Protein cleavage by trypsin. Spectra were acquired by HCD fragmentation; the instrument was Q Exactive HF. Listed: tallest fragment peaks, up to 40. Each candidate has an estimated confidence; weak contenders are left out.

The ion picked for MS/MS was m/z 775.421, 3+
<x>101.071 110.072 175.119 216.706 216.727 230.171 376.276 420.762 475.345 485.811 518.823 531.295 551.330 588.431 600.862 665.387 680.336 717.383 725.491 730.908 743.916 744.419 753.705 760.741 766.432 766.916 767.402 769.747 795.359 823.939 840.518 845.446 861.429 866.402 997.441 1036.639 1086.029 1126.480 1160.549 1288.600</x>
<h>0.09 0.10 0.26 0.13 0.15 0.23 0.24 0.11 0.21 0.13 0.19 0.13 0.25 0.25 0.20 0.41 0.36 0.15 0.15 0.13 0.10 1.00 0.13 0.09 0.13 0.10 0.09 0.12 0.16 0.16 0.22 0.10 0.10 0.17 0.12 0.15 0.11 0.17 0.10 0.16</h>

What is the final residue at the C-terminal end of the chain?
K = lysine.

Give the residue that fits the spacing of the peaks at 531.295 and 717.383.
That is a gap of 186.088, so it matches tryptophan (W) (residue mass 186.079).

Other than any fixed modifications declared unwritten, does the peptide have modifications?
Yes, specifically a TMT 6/10/11-plex tag on the N-terminus, deamidation on N14 and a TMT 6/10/11-plex tag on K18.

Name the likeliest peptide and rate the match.
1) (tmt)-DSVWGSGGGQQPVN(deam)HLVK(tmt), probability 0.99

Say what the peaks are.
* 101.07 = immonium Q
* 110.07 = immonium H
* 230.17 = cleaved tag
* 376.28 = y1
* 420.76 = y5(2+)
* 475.35 = y2
* 518.82 = y7(2+)
* 531.30 = b3
* 588.43 = y3
* 717.38 = b4
* 725.49 = y4
* 766.92 = y13-H2O(2+)
* 769.75 = parent-NH3(3+)
* 840.52 = y5
* 861.43 = b6
* 1036.64 = y7
* 1160.55 = b10
* 1288.60 = b11

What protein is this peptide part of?
Programmed cell death protein 4 (Pdcd4, Q9JID1), residues 312 to 329.

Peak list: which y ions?
y1, y2, y3, y4, y5 and y7.